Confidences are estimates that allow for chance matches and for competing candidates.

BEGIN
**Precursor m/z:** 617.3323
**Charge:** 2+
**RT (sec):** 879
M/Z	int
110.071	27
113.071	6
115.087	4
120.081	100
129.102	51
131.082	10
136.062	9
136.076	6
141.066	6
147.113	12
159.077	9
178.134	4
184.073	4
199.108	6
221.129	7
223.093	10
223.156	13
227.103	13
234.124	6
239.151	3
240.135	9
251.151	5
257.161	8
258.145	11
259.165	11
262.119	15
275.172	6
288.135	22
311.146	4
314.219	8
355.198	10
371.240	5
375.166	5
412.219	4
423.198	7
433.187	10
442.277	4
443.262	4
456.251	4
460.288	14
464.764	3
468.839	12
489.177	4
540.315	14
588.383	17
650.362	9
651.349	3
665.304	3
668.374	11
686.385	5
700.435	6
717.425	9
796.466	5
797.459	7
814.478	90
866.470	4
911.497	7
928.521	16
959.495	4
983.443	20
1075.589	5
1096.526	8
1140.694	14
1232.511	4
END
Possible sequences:
* GTFNPEKGKQK [99%]
Modified residues: none
Elemental formula: C54H88N16O17
Mass error: -1.0 ppm
Backbone bonds with an ion: 8 of 10
Source protein: Unconventional myosin-IXa (MYO9A, B2RTY4)
Protein positions: 2491-2501
Observed mass: 1232.650 Da
Residues the ladder does not order: G1-T2, G8-K9
Ions assigned: y1 (147.113), y2 (275.172), y4 (460.288), y5 (588.383), y6 (717.425), y7 (814.478), y8 (928.521), y8++ (464.764), y9 (1075.589), b2 (159.077), b9 (959.495), y1-H2O (129.102), y2-H2O (257.161), y2-NH3 (258.145), y4-H2O (442.277), y4-NH3 (443.262), y7-H2O (796.466), y7-NH3 (797.459), y8-NH3 (911.497), y8-NH3++ (456.251), b2-H2O (141.066), b3-H2O (288.135), a2 (131.082), internal-PE-CO (199.108), internal-PE (227.103), internal-FN-CO (234.124), internal-FN (262.119), internal-KGK (314.219), internal-PEK (355.198), internal-PEKG (412.219), internal-PEKGK (540.315), internal-PEKGKQ (668.374), immonium F (120.081)

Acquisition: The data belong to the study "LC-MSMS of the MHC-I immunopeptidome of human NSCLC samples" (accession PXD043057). Sample source (organism): Homo sapiens. Experimental condition: material: lung tumor tissue; clinical group: non-small cell lung carcinoma; extract: MHC class I immunoprecipitation (W6/32), eluted peptides. No protease digestion was performed before the peptides were measured. Data were collected on orbitrap.